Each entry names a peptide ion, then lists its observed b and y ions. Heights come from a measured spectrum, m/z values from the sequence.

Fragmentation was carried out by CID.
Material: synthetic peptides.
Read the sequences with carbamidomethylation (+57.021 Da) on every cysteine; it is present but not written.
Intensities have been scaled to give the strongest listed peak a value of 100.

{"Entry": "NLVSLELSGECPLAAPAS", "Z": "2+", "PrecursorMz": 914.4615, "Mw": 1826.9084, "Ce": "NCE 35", "peak_list": [[274.140, 13, "y3"], [327.203, 6, "b3"], [345.177, 17, "y4"], [414.235, 1, "b4"], [416.214, 3, "y5"], [527.319, 2, "b5"], [529.298, 1, "y6"], [626.351, 12, "y7"], [656.361, 9, "b6"], [769.445, 13, "b7"], [786.381, 36, "y8"], [856.477, 16, "b8"], [972.445, 22, "y10"], [1042.542, 37, "b10"], [1059.478, 25, "y11"], [1172.562, 16, "y12"], [1202.572, 16, "b11"], [1301.604, 11, "y13"], [1412.709, 10, "b13"], [1414.688, 2, "y14"], [1483.746, 60, "b14"], [1501.720, 14, "y15"], [1554.783, 100, "b15"]]}

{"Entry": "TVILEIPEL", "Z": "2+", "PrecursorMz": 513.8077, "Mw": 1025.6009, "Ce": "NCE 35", "peak_list": [[201.123, 6, "b2"], [261.145, 4, "y2"], [314.207, 3, "b3"], [358.197, 100, "y3"], [427.292, 8, "b4"], [471.281, 52, "y4"], [556.334, 46, "b5"], [600.324, 4, "y5"], [669.418, 89, "b6"], [713.408, 4, "y6"], [766.471, 2, "b7"], [826.492, 13, "y7"], [895.513, 24, "b8"]]}

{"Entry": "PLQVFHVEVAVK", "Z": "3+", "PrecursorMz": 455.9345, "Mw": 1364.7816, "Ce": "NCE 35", "peak_list": [[147.113, 7, "y1"], [211.144, 26, "b2"], [246.181, 3, "y2"], [317.218, 4, "y3"], [322.703, 2, "y6^2"], [339.203, 18, "b3"], [361.703, 40, "b6^2"], [391.232, 24, "y7^2"], [411.237, 13, "b7^2"], [416.287, 12, "y4"], [438.271, 11, "b4"], [464.766, 11, "y8^2"], [475.758, 13, "b8^2"], [514.300, 32, "y9^2"], [525.293, 28, "b9^2"], [545.329, 28, "y5"], [560.811, 42, "b10^2"], [578.330, 94, "y10^2"], [585.340, 11, "b5"], [610.345, 3, "b11^2"], [634.872, 100, "y11^2"], [644.398, 36, "y6"], [722.398, 10, "b6"], [781.457, 8, "y7"], [821.467, 1, "b7"], [928.525, 11, "y8"], [950.509, 2, "b8"], [1027.594, 3, "y9"], [1049.578, 1, "b9"], [1120.615, 7, "b10"]]}

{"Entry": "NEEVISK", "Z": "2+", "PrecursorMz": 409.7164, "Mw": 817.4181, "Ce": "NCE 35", "peak_list": [[147.113, 7, "y1"], [234.145, 18, "y2"], [244.093, 30, "b2"], [288.174, 4, "y5^2"], [347.229, 15, "y3"], [352.695, 6, "y6^2"], [373.135, 31, "b3"], [446.297, 15, "y4"], [472.204, 8, "b4"], [575.340, 100, "y5"], [585.288, 8, "b5"], [672.320, 6, "b6"], [704.383, 8, "y6"]]}

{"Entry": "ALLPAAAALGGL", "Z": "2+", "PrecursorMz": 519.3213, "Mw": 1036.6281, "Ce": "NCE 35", "peak_list": [[185.128, 6, "b2"], [189.123, 2, "y2"], [246.145, 6, "y3"], [298.213, 22, "b3"], [359.229, 11, "y4"], [395.265, 2, "b4"], [430.266, 73, "y5"], [466.302, 15, "b5"], [501.303, 100, "y6"], [537.340, 74, "b6"], [572.340, 7, "y7"], [608.377, 71, "b7"], [643.377, 2, "y8"], [679.414, 15, "b8"], [740.430, 60, "y9"], [792.498, 18, "b9"], [849.519, 2, "b10"], [853.514, 1, "y10"], [906.541, 23, "b11"], [966.598, 1, "y11"]]}

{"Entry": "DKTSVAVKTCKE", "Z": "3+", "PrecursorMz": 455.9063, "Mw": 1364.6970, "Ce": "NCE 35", "peak_list": [[148.060, 64, "y1"], [173.092, 3, "b3^2"], [244.129, 7, "b2"], [266.142, 2, "b5^2"], [269.121, 2, "y4^2"], [276.155, 6, "y2"], [333.168, 6, "y5^2"], [345.177, 1, "b3"], [351.195, 9, "b7^2"], [382.702, 58, "y6^2"], [415.243, 9, "b8^2"], [418.221, 21, "y7^2"], [432.209, 28, "b4"], [436.186, 22, "y3"], [465.766, 5, "b9^2"], [467.755, 4, "y8^2"], [511.271, 14, "y9^2"], [531.277, 7, "b5"], [537.234, 7, "y4"], [545.782, 4, "b10^2"], [561.795, 44, "y10^2"], [602.314, 12, "b6"], [609.829, 100, "b11^2"], [625.842, 13, "y11^2"], [665.329, 16, "y5"], [701.383, 30, "b7"], [764.397, 80, "y6"], [930.525, 1, "b9"], [1021.535, 1, "y9"], [1090.556, 1, "b10"]]}

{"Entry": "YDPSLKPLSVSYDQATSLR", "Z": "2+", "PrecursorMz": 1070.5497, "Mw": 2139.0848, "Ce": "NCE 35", "peak_list": [[375.235, 1, "y3"], [376.150, 1, "b3"], [463.182, 1, "b4"], [476.283, 1, "y4"], [501.269, 1, "b9^2"], [547.320, 1, "y5"], [570.288, 1, "y10^2"], [576.266, 4, "b5"], [594.319, 1, "b11^2"], [670.346, 1, "y12^2"], [675.378, 5, "y6"], [704.361, 1, "b6"], [718.873, 1, "y13^2"], [733.364, 1, "b13^2"], [782.920, 4, "y14^2"], [790.405, 1, "y7"], [797.393, 1, "b14^2"], [801.414, 1, "b7"], [839.462, 1, "y15^2"], [882.978, 1, "y16^2"], [914.498, 1, "b8"], [926.952, 1, "b17^2"], [931.505, 100, "y17^2"], [953.469, 1, "y8"], [983.494, 1, "b18^2"], [989.018, 1, "y18^2"], [1001.530, 1, "b9"], [1040.501, 7, "y9"], [1100.599, 1, "b10"], [1139.569, 2, "y10"], [1187.631, 2, "b11"], [1226.601, 3, "y11"], [1339.685, 1, "y12"], [1350.694, 1, "b12"], [1436.738, 45, "y13"], [1465.721, 3, "b13"], [1564.833, 3, "y14"], [1593.780, 1, "b14"], [1664.817, 1, "b15"], [1677.917, 1, "y15"], [1764.949, 1, "y16"], [1765.864, 1, "b16"], [1852.896, 1, "b17"], [1862.002, 1, "y17"], [1965.980, 1, "b18"]]}